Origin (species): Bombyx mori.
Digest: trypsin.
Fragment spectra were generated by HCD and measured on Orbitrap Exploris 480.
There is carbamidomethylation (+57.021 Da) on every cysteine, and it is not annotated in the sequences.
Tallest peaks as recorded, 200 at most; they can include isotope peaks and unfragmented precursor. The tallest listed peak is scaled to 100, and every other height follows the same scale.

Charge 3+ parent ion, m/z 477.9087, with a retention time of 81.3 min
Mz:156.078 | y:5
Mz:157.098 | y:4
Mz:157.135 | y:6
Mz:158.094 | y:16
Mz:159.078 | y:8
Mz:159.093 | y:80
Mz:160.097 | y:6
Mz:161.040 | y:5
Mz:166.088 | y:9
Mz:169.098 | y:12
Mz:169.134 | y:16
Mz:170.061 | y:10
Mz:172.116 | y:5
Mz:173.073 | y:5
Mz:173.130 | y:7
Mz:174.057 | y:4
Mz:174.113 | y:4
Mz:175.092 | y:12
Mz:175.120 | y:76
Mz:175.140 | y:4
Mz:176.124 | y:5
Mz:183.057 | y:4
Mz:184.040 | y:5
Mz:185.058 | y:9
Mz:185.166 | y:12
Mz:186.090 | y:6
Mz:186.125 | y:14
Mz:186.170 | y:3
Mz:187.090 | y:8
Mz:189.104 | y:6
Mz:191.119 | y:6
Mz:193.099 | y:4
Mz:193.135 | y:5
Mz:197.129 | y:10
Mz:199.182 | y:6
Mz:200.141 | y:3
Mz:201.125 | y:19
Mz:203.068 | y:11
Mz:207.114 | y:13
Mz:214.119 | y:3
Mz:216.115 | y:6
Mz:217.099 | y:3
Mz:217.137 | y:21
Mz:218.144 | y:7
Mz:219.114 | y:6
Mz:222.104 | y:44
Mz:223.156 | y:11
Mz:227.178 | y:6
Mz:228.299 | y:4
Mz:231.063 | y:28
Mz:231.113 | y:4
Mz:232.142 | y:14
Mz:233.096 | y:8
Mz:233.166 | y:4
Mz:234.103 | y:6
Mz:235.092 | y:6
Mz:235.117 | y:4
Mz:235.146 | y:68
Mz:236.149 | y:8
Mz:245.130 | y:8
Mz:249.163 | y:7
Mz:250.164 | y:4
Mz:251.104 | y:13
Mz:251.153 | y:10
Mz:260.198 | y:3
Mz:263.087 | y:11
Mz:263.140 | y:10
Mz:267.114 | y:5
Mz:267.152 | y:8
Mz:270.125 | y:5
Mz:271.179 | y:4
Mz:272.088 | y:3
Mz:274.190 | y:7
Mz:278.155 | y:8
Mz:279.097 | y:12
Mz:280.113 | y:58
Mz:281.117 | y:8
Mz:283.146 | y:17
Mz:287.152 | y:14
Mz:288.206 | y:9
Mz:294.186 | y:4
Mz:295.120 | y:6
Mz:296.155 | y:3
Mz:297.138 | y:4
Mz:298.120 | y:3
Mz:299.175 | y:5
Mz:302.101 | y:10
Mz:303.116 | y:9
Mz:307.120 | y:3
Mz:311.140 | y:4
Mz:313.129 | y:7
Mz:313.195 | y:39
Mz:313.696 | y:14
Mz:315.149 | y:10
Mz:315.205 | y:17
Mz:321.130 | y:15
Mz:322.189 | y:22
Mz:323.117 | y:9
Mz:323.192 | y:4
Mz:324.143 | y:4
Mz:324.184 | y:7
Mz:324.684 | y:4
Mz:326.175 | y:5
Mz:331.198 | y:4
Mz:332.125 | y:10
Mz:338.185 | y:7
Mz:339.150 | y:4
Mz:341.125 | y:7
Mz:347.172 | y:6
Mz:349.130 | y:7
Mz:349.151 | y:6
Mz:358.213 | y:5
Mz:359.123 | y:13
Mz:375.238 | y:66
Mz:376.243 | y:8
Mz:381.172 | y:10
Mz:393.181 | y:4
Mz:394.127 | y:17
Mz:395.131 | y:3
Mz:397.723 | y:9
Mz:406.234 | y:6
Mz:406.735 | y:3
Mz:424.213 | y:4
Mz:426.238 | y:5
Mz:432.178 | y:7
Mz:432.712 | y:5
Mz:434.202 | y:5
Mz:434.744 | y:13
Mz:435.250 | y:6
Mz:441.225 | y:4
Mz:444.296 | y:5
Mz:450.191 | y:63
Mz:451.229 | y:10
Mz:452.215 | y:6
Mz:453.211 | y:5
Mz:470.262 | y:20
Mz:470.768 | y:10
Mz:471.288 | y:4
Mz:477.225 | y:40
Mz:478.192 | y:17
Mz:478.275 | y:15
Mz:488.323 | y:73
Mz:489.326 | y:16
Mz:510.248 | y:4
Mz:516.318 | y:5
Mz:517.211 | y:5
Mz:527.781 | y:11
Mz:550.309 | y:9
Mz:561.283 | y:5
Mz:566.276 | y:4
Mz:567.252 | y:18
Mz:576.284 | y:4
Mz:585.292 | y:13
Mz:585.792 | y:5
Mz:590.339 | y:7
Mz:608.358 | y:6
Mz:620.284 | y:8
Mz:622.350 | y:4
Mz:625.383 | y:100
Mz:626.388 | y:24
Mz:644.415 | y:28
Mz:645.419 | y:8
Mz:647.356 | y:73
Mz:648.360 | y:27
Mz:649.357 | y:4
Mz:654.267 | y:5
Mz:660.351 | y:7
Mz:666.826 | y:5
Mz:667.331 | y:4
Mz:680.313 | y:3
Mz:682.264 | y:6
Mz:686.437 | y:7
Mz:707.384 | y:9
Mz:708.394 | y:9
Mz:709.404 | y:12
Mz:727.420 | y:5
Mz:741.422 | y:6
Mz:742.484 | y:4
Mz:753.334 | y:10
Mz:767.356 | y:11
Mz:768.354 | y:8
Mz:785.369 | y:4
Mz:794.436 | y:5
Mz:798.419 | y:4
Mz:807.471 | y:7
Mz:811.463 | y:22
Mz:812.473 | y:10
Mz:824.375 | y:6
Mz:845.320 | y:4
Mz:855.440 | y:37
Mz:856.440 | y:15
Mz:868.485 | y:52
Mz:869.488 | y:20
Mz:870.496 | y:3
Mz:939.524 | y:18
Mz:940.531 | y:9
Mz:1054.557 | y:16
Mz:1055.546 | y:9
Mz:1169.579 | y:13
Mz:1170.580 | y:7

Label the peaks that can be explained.
mz,ion
175.120,y1 +R
288.206,y2 +I
375.238,y3 +S
488.323,y4 +I
625.383,y5 +H
313.195,y5++
811.463,y6 +W
406.234,y6++
868.485,y7 +G
434.744,y7++
939.524,y8 +A
470.262,y8++
1054.557,y9 +D
527.781,y9++
1169.579,y10 +D
585.292,y10++
666.826,y11++ +Y
263.140,b2 +VY
158.094,y1-NH3
271.179,y2-NH3
358.213,y3-NH3
608.358,y5-NH3
794.436,y6-NH3
397.723,y6-NH3++
576.284,y10-H2O++
245.130,b2-H2O
235.146,a2
173.130,internal IS-CO
201.125,internal IS
203.068,internal DD-CO
223.156,internal HI-CO
231.063,internal DD
251.104,internal YD-CO
251.153,internal HI
279.097,internal YD
302.101,internal DDA
315.149,internal AGW
338.185,internal HIS
359.123,internal DDAG
381.172,internal GWH
394.127,internal YDD
159.093,imm(W)
160.097,imm(W) iso1
176.124,y1 iso1
236.149,a2 iso1
313.696,y5++ iso1
376.243,y3 iso1
395.131,internal YDD iso1
406.735,y6++ iso1
470.768,y8++ iso1
489.326,y4 iso1
585.792,y10++ iso1
626.388,y5 iso1
667.331,y11++ iso1
812.473,y6 iso1
869.488,y7 iso1
870.496,y7 iso2
940.531,y8 iso1
1170.580,y10 iso1

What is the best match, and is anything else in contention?
VYDDAGWHISIR
Estimated confidence: very strong

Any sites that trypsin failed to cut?
No missed sites.

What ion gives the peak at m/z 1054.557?
m/z 1054.557 is y9: the last 9 residues (DAGWHISIR), charge 1+.

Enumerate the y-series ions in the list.
y1, y2, y3, y4, y5, y6, y7, y8, y9, y10 and y11.